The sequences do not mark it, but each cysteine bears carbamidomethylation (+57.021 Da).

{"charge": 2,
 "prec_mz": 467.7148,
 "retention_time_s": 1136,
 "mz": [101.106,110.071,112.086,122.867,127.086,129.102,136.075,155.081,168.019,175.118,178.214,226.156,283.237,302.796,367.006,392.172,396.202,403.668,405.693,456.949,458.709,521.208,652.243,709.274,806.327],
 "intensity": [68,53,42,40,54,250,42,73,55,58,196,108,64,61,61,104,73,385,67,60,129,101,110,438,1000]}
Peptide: KPGMEGCR, 99%
Modifications: only the fixed ones
Elemental formula: C36H63N13O12S2
Intensity explained: 74%
Bond coverage: 6 of 7
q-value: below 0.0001
Source protein: Integrin beta-8 (ITGB8, P26012)
Protein positions: 413-420
Matched peaks:
ion	m/z
y1 +R	175.118
y3 +GC	392.172
y4 +E	521.208
y5 +M	652.243
y6 +G	709.274
y7 +P	806.327
y7++	403.668
b2 +KP	226.156
b4-H2O	396.202
a1	101.106
prec-H2O++	458.709
int PG-CO	127.086
int PG	155.081
imm(R-NH3)	112.086

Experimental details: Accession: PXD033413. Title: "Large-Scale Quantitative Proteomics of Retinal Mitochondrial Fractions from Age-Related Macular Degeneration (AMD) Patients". The material is from Homo sapiens. Sample details: material: retinal pigment epithelium, organelle-enriched fraction; clinical group: no AMD (Minnesota Grading System stage 1). Enzymatic digestion was performed using trypsin. These spectra were measured on Orbitrap Fusion Lumos.